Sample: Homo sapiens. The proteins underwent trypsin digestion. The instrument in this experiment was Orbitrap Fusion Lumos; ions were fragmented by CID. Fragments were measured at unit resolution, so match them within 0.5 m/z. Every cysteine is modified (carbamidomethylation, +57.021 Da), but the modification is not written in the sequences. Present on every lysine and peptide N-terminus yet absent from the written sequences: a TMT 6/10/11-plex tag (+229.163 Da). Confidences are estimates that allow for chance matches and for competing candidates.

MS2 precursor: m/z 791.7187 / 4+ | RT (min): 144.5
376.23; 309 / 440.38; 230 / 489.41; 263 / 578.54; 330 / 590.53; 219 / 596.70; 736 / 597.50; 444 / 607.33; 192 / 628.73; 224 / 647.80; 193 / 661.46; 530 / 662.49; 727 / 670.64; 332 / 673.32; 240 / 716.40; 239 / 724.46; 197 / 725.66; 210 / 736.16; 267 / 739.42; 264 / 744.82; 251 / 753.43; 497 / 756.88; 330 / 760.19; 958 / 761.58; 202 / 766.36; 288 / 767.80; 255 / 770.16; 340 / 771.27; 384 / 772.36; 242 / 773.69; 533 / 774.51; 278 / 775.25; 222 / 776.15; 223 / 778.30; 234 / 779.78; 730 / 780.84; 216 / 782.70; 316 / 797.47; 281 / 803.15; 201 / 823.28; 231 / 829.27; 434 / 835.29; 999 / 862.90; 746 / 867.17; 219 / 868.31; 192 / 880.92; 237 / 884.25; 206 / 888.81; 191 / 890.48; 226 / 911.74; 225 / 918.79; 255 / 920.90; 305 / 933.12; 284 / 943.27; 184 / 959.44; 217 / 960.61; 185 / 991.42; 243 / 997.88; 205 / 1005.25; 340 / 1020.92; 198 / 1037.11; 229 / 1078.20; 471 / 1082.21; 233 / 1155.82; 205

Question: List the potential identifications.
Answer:
1) KYETVIMPVFGIATPFHIATIK, probability 99%

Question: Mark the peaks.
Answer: 376.23 (y1) | 489.41 (y2) | 590.53 (y3) | 661.46 (y4) | 911.74 (y6) | 1155.82 (y8) | 578.54 (y8 2+) | 823.28 (y13 2+) | 920.90 (y15 2+) | 440.38 (b3 2+) | 662.49 (b7 2+) | 862.90 (b11 2+) | 1005.25 (b14 2+) | 835.29 (b18 3+)

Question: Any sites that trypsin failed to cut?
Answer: missed=1; after K1.

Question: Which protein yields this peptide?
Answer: FACT complex subunit SPT16 (SUPT16H, Q9Y5B9), residues 534 to 555.